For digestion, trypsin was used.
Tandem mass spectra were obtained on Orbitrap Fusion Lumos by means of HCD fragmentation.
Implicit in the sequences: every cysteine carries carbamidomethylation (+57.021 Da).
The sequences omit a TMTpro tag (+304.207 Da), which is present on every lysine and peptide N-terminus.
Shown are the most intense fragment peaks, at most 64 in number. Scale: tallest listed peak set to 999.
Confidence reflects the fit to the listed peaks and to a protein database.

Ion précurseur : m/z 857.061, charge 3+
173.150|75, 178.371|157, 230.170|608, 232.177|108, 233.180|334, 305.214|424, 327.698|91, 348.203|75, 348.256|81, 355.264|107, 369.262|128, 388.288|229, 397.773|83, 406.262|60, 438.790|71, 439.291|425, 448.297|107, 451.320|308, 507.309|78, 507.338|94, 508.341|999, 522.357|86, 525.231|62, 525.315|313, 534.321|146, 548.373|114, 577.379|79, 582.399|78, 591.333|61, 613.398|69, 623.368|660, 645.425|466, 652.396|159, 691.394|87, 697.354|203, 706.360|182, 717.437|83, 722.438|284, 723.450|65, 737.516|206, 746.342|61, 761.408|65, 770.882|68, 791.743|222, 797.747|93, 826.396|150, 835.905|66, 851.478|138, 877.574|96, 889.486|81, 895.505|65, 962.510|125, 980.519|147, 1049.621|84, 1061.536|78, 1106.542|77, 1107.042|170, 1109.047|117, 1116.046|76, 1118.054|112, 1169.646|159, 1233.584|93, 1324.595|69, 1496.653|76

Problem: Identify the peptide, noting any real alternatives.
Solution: KGT[+79.9663]GDCS[+79.9663]DEEVDGK, firm

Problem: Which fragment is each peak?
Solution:
y1 451.32
y2 508.34
y3 623.37
y4 722.44
y5 851.48
y6 980.52
b1 737.52
b1(2+) 369.26
b2(2+) 397.77
y6-18 962.51
y9-98 1324.60
y11-98 1496.65
b3-98 877.57
b3-98(2+) 439.29
b5-98 1049.62
b5-98(2+) 525.32
b8-98(2+) 746.34
intact tag 305.21

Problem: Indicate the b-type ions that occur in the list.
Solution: b1 and b2.

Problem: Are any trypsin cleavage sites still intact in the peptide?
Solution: The peptide has 1, after K1.

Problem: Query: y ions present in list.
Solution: y1, y2, y3, y4, y5 and y6.